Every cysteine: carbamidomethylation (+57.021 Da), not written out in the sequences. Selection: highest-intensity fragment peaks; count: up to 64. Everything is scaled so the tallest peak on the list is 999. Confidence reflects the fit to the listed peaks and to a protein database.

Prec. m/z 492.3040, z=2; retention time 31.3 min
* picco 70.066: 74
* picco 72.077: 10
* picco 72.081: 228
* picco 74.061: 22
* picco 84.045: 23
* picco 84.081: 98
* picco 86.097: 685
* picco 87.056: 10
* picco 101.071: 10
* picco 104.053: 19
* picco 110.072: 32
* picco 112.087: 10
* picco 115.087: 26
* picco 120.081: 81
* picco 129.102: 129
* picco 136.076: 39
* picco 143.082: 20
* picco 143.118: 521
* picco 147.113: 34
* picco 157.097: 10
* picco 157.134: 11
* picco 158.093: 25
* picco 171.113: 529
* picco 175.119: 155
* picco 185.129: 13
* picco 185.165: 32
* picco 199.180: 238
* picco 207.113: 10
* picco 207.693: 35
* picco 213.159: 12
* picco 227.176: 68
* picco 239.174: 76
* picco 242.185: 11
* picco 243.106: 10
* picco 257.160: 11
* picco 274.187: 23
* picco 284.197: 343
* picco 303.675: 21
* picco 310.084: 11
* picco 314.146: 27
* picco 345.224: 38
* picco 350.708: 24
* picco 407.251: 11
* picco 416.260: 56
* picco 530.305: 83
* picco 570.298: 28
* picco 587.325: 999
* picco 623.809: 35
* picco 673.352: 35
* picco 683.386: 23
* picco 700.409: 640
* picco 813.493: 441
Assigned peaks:
ion	m/z
y1 +R	175.12
y2 +V	274.19
y3 +A	345.22
y4 +A	416.26
y5 +N	530.31
y6 +G	587.33
y7 +L	700.41
y7 2+	350.71
y8 +L	813.49
y8 2+	407.25
b2 +AV	171.11
b3 +L	284.20
y1-NH3	158.09
y2-NH3	257.16
y6-NH3	570.30
y7-NH3	683.39
a2	143.12
int(AA-CO)	115.09
int(AA)	143.08
int(VL-CO)	185.17
int(LL-CO)	199.18
int(VL)	213.16
int(LL)	227.18
int(GNA)	243.11
int(GNAA)	314.15
Imm-V	72.08
Imm-L/I	86.10
Imm-N	87.06
Imm-R-NH3	112.09
Ranked matches: {"AVLLGNAAVR": 0.99}
Modifications: none
Theoretical neutral mass: 982.5924 Da
Error: +1.1 ppm
Bond coverage: 8 of 9
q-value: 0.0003

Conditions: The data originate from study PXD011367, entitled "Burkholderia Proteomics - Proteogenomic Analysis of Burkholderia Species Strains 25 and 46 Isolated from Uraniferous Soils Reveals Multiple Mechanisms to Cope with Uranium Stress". The sample was prepared from Burkholderia sp. H5.7(2011). Sample details: strain: SRS-46; genome: SAMN08567954; material: cells; treatment: uranyl nitrate; dose: 1000 µM uranium; time: 1 day; medium: 4 M medium with 0.04% yeast extract. The protease used was trypsin. The data come from Q Exactive.